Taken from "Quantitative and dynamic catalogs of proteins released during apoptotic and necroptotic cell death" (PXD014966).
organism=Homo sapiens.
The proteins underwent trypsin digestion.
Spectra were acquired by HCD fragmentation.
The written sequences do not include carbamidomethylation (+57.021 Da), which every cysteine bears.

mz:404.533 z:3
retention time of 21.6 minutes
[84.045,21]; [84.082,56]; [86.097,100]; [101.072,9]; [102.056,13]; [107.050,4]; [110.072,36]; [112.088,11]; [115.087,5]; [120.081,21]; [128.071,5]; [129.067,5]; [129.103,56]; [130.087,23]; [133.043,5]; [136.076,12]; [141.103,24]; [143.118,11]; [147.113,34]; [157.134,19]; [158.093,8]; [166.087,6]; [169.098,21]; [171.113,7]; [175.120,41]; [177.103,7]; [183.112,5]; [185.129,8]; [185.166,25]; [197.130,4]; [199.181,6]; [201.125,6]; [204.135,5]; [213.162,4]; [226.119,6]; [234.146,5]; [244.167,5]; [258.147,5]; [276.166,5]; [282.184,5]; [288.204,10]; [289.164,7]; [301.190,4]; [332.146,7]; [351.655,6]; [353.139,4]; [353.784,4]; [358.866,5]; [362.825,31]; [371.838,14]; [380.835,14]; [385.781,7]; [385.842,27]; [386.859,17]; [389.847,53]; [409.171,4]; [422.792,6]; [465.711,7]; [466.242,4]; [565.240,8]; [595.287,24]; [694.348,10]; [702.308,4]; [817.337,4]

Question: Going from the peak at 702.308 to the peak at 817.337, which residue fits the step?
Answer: The residue mass of aspartate (D) is 115.027, which matches the gap of 115.029.

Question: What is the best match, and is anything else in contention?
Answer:
  PAILDHCSGNK - 99%

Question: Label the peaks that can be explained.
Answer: 84.082 = immonium K-NH3; 86.097 = immonium L/I; 110.072 = immonium H; 129.103 = y1-H2O; 130.087 = y1-NH3; 133.043 = immonium C(cam); 141.103 = a2; 147.113 = y1; 169.098 = b2; 282.184 = b3; 351.655 = y6^2; 409.171 = y7^2; 465.711 = y8^2; 565.240 = y5; 702.308 = y6; 817.337 = y7

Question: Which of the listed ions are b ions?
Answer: b2 and b3.